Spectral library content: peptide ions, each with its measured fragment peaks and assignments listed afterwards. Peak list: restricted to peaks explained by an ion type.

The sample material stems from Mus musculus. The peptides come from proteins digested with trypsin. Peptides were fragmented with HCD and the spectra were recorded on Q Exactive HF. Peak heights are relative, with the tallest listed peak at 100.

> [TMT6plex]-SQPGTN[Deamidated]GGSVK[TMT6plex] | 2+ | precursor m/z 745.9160
	230.171  100 <intact tag>
	445.261  46 <b2>
	317.202  44 <b1>
	676.420  44 <y5>
	376.276  33 <y1>
	417.266  28 <a2>
	1046.572  22 <y9>
	815.410  12 <b6>
	289.207  12 <a1>
	791.447  11 <y6>
	427.252  9 <b2-H2O>
	475.345  5 <y2>
	619.398  4 <y4>
	892.493  3 <y7>
	542.312  3 <b3>
Reliability: 99%

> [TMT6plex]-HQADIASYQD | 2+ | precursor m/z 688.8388
	681.352  100 <b4>
	136.076  84 <imm Y>
	230.170  45 <intact tag>
	244.093  35 <y2-H2O>
	367.229  32 <b1>
	223.108  26 <SY-CO internal>
	245.077  25 <y2-NH3>
	495.287  20 <b2>
	794.436  19 <b5>
	566.324  13 <b3>
	934.494  11 <b7-H2O>
	134.045  11 <y1>
	865.473  11 <b6>
	339.234  10 <a1>
	262.103  7 <y2>
	292.129  7 <YQ internal>
	766.441  7 <a5>
	251.103  4 <SY internal>
	315.130  4 <QAD internal>
	952.503  4 <b7>
	467.293  3 <a2>
Reliability: 99%

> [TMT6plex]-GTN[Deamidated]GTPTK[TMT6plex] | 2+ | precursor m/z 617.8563
	230.170  100 <intact tag>
	503.266  53 <b3>
	574.376  45 <y3>
	376.275  28 <y1>
	633.341  23 <a5>
	732.445  22 <y5>
	661.336  18 <b5>
	560.287  13 <b4>
	388.239  10 <b2>
	287.192  8 <b1>
	859.437  3 <b7>
	477.324  3 <y2>
Reliability: 99%

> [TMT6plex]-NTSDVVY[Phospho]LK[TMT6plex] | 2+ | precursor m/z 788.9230
	230.170  100 <intact tag>
	647.320  63 <b4>
	376.275  38 <y1>
	746.389  31 <b5>
	344.212  23 <b1>
	845.457  23 <b6>
	489.360  16 <y2>
	732.391  12 <y3>
	445.261  10 <b2>
	316.218  6 <a1>
	532.293  6 <b3>
	930.530  5 <y5>
	831.458  4 <y4>
	629.310  3 <b4-H2O>
	1088.487  3 <b7>
	417.267  3 <a2>
	216.042  3 <imm Y(ph)>
	718.394  3 <a5>
	817.462  2 <a6>
Reliability: 99%

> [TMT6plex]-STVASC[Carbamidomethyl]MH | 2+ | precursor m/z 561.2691
	156.077  100 <y1>
	588.356  33 <b4>
	517.319  32 <b3>
	675.388  23 <b5>
	418.250  20 <b2>
	807.424  19 <a6>
	230.170  14 <intact tag>
	133.043  13 <imm C(cam)>
	489.324  10 <a3>
	657.378  10 <b5-H2O>
	835.419  8 <b6>
	317.202  8 <b1>
	287.117  8 <y2>
	269.107  6 <y2-H2O>
	647.393  5 <a5>
	817.408  4 <b6-H2O>
	390.255  3 <a2>
	499.308  3 <b3-H2O>
	400.239  2 <b2-H2O>
	447.148  2 <y3>
	248.070  2 <SC[Carbamidomethyl] internal>
	289.207  2 <a1>
Reliability: 99%

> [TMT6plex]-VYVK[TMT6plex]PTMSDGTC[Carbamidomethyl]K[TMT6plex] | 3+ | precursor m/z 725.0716
	230.170  100 <intact tag>
	694.375  25 <y4>
	329.238  22 <b1>
	492.302  21 <b2>
	301.243  18 <a1>
	1225.574  17 <y9>
	591.370  14 <b3>
	376.275  10 <y1>
	896.434  8 <y6>
	536.307  7 <y2>
	474.818  7 <b4^2>
	136.076  5 <imm Y>
	809.403  5 <y5>
	1027.476  4 <y7>
	464.306  4 <a2>
	620.398  4 <YVK[TMT6plex] internal>
	740.419  4 <b9^2>
	563.375  3 <a3>
	573.869  3 <b6^2>
	948.627  3 <b4>
	791.919  3 <y10^2>
	637.354  3 <y3>
Reliability: 99%